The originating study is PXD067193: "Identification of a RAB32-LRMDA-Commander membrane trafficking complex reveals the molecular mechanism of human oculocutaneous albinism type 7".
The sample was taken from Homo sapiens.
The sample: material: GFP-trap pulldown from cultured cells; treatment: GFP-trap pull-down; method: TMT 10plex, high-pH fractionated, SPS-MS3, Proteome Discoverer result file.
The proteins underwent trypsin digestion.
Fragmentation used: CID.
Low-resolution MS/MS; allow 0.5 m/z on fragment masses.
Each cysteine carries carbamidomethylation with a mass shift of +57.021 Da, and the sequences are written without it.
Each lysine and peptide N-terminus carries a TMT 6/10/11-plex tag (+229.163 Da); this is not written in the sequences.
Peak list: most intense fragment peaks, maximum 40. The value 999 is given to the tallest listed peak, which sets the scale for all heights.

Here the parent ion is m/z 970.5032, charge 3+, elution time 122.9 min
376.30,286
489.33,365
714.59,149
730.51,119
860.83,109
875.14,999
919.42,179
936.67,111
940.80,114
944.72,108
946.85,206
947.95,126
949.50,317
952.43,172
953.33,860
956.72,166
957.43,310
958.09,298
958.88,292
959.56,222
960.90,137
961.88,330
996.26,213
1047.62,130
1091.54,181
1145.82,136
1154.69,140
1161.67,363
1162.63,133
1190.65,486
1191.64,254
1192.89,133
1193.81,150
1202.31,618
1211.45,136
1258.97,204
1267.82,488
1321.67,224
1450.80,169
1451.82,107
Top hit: TLGEGEFGAVMEGQLNQDDSILK, 90%
Mods: only the fixed ones; Molecular formula: C120[13C]8H207N29[15N]2O43S; Theoretical neutral mass: 2908.4894 Da; Share of listed intensity explained: 58%; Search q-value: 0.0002; From protein: Tyrosine-protein kinase receptor UFO (AXL, P30530); Residues: 541-563; Neutral mass: 2908.488 Da; Residues the ladder does not order: T1-A9, G13-L15, D18-S20
Identified fragments:
376.30,286 <y1>
489.33,365 <y2>
714.59,149 <none>
730.51,119 <y11^2>
860.83,109 <y13^2>
875.14,999 <b15^2>
919.42,179 <y6>
936.67,111 <y15-H2O^2>
940.80,114 <none>
944.72,108 <none>
946.85,206 <none>
947.95,126 <none>
949.50,317 <none>
952.43,172 <none>
953.33,860 <none>
956.72,166 <none>
957.43,310 <none>
958.09,298 <none>
958.88,292 <none>
959.56,222 <none>
960.90,137 <none>
961.88,330 <none>
996.26,213 <b17^2>
1047.62,130 <y7>
1091.54,181 <b9>
1145.82,136 <b20-H2O^2>
1154.69,140 <b20^2>
1161.67,363 <y8>
1162.63,133 <y8 iso1>
1190.65,486 <b10>
1191.64,254 <b10 iso1>
1192.89,133 <none>
1193.81,150 <none>
1202.31,618 <b21-H2O^2>
1211.45,136 <b21^2>
1258.97,204 <none>
1267.82,488 <b22^2>
1321.67,224 <b11>
1450.80,169 <b12>
1451.82,107 <b12 iso1>